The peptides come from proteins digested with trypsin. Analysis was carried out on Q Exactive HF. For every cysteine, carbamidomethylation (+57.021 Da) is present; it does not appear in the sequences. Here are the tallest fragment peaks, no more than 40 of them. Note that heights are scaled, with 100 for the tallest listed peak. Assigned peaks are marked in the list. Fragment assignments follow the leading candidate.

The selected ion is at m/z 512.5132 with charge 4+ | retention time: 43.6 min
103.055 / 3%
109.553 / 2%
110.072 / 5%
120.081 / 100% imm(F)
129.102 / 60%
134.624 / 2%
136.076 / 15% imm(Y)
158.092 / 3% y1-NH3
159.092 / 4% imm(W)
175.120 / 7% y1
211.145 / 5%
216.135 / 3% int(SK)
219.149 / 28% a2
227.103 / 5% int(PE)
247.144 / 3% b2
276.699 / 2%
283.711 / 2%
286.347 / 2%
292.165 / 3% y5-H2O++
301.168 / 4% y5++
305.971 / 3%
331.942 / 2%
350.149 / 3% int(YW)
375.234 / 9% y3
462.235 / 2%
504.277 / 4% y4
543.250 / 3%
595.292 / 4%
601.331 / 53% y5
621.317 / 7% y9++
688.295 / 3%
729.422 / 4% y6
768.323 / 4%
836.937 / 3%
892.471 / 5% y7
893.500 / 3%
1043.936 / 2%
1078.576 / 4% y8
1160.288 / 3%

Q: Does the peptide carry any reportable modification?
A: Modifications to report: none.

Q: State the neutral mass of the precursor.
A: Evaluating 4 × (m/z − 1.00728) gives 2046.024 Da.

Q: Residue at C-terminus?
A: Arginine, R.

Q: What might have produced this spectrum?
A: FVQDTSKYWYKPEISR [99%]

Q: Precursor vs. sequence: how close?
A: By calculation the m/z is 512.5125, which means an error of +1.3 ppm.

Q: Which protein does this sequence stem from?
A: Tensin-1 (TNS1, Q9HBL0), residues 1559 to 1574.

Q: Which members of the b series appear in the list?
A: b2.

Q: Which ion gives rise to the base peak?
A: You are looking at imm(F) at m/z 120.081, which corresponds to the immonium ion of phenylalanine.